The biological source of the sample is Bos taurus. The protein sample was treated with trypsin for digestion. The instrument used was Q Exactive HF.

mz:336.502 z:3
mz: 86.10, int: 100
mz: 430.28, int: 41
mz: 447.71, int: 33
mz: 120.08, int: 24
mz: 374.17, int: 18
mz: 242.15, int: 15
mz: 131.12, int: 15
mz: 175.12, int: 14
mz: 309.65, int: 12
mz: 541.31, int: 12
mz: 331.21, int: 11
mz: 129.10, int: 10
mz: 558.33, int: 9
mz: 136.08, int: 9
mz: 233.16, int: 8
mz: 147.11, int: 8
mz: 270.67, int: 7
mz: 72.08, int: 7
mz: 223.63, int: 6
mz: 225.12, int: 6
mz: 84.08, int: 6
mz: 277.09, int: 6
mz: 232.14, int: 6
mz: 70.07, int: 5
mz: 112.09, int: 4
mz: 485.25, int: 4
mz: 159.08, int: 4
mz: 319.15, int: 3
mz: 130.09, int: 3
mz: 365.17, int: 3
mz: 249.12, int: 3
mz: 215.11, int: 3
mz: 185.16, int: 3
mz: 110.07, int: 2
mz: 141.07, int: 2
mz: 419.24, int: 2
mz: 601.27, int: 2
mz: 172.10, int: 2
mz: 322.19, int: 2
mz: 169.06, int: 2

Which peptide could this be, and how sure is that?
LFEGDRDR, 99%

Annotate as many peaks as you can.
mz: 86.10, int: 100 immonium L/I
mz: 430.28, int: 41 ?
mz: 447.71, int: 33 y7++
mz: 120.08, int: 24 immonium F
mz: 374.17, int: 18 y6++
mz: 242.15, int: 15 ?
mz: 131.12, int: 15 ?
mz: 175.12, int: 14 y1
mz: 309.65, int: 12 y5++
mz: 541.31, int: 12 ?
mz: 331.21, int: 11 ?
mz: 129.10, int: 10 ?
mz: 558.33, int: 9 ?
mz: 136.08, int: 9 ?
mz: 233.16, int: 8 a2
mz: 147.11, int: 8 ?
mz: 270.67, int: 7 ?
mz: 72.08, int: 7 ?
mz: 223.63, int: 6 y3++
mz: 225.12, int: 6 ?
mz: 84.08, int: 6 ?
mz: 277.09, int: 6 ?
mz: 232.14, int: 6 ?
mz: 70.07, int: 5 ?
mz: 112.09, int: 4 immonium R-NH3
mz: 485.25, int: 4 ?
mz: 159.08, int: 4 ?
mz: 319.15, int: 3 ?
mz: 130.09, int: 3 ?
mz: 365.17, int: 3 y6-H2O++
mz: 249.12, int: 3 ?
mz: 215.11, int: 3 y3-NH3++
mz: 185.16, int: 3 ?
mz: 110.07, int: 2 ?
mz: 141.07, int: 2 ?
mz: 419.24, int: 2 ?
mz: 601.27, int: 2 y5-NH3
mz: 172.10, int: 2 ?
mz: 322.19, int: 2 ?
mz: 169.06, int: 2 ?